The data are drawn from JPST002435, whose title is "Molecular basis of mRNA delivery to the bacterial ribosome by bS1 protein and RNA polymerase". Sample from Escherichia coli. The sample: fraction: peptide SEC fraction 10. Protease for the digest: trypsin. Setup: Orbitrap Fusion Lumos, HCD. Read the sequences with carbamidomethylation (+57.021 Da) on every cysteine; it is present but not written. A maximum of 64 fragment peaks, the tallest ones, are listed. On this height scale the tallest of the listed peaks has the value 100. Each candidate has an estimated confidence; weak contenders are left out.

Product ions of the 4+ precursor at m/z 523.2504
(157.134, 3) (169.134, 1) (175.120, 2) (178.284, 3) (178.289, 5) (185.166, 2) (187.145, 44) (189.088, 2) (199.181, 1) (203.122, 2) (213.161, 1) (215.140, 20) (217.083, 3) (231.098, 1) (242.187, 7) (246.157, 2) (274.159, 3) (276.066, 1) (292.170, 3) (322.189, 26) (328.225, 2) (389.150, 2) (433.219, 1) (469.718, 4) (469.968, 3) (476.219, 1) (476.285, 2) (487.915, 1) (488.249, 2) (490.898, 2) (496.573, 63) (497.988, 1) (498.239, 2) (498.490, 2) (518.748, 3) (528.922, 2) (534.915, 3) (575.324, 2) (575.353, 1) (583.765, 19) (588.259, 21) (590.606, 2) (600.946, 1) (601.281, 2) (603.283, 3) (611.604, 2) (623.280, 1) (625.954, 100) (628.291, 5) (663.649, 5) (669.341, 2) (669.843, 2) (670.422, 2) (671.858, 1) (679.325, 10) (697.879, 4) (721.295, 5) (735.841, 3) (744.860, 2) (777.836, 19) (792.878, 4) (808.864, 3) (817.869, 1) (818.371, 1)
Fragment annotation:
y1 +R: 175.12
y2 +F: 322.19
y5 +EGD: 623.28
y8²⁺ +RGD: 476.22
y13³⁺: 496.57
y14³⁺ +D: 534.92
y15³⁺ +C: 588.26
y16³⁺ +L: 625.95
y16⁴⁺: 469.72
y17³⁺ +L: 663.65
y17⁴⁺: 497.99
b2 +TL: 215.14
b3 +L: 328.23
b5 +CD: 603.28
y13-NH3²⁺: 735.84
a2: 187.15
prec-H2O⁴⁺: 518.75
int CD: 276.07
int LCD: 389.15
y16⁴⁺+i: 469.97
y17⁴⁺+i: 498.24
y17⁴⁺+2i: 498.49
Peptide: TLLCDPPRADRGDEGDFR [99%]
Formula: C86H136N28O31S
Calculated mass: 2088.9647 Da
Matched intensity: 69%
Cleavages seen: 9 of 17
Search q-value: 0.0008
Protein's organism: Escherichia coli
Neutral mass: 2088.972 Da